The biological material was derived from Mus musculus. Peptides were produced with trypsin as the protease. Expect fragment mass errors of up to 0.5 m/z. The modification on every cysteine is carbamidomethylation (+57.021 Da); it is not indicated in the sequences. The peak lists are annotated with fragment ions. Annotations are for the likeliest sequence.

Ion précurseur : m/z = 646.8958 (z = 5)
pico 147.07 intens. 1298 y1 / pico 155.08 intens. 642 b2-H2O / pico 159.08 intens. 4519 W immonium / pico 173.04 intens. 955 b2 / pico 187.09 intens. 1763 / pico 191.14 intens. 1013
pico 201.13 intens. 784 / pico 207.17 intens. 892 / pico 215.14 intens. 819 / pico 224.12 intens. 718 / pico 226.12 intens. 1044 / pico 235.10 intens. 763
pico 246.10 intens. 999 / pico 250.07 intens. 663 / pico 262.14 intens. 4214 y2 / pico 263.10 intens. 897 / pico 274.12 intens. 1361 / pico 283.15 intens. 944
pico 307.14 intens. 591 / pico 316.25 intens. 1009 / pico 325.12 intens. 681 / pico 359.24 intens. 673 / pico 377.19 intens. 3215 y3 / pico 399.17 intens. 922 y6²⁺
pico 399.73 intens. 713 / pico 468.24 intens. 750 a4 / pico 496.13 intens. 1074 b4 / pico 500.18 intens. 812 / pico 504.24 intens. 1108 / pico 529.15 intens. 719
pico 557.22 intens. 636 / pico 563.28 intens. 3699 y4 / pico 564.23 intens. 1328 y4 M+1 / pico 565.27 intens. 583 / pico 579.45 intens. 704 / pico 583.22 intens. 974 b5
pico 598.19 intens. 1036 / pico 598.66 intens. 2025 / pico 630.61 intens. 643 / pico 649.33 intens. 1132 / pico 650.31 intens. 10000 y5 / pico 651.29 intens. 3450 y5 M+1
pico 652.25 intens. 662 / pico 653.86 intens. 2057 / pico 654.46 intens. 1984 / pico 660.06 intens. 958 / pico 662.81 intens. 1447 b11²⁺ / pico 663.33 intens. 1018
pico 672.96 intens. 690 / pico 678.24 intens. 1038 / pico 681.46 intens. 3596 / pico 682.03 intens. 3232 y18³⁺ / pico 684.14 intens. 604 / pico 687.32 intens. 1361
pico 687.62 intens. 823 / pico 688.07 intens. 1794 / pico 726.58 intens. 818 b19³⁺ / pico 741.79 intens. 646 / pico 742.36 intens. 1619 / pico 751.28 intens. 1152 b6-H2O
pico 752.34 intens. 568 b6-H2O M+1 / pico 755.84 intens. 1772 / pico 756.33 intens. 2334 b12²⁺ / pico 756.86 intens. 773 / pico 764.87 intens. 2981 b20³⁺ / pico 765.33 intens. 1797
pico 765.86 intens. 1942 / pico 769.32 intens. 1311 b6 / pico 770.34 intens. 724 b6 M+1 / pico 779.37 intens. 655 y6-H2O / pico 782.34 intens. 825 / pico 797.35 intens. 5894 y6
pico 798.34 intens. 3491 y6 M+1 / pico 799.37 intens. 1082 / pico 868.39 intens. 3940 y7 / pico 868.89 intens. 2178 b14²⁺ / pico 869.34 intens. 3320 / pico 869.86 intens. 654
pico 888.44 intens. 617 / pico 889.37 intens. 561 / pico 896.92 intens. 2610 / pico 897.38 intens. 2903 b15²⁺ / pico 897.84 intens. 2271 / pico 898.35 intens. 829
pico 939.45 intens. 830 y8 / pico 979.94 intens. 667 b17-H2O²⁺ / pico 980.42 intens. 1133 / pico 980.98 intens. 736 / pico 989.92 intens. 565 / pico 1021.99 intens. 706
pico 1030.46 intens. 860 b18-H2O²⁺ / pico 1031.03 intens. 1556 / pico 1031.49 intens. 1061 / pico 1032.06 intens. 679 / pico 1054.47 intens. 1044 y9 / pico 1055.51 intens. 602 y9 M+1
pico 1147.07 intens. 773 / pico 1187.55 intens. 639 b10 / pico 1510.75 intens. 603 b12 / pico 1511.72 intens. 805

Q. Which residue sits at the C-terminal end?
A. K (lysine).

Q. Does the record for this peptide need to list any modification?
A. Negative.

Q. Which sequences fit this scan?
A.
* DGWHSWPIAHHWPQGPSTVDAAFSWDDK - very high, 99%

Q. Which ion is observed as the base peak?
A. Identity of m/z 650.31: y5 - the last 5 residues (SWDDK), charge 1+.

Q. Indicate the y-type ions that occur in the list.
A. y1, y2, y3, y4, y5, y6, y7, y8, y9 and y18.

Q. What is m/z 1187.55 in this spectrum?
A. mz=1187.55; ion=b10; description=the first 10 residues (DGWHSWPIAH), charge 1+

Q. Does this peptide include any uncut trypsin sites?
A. None present.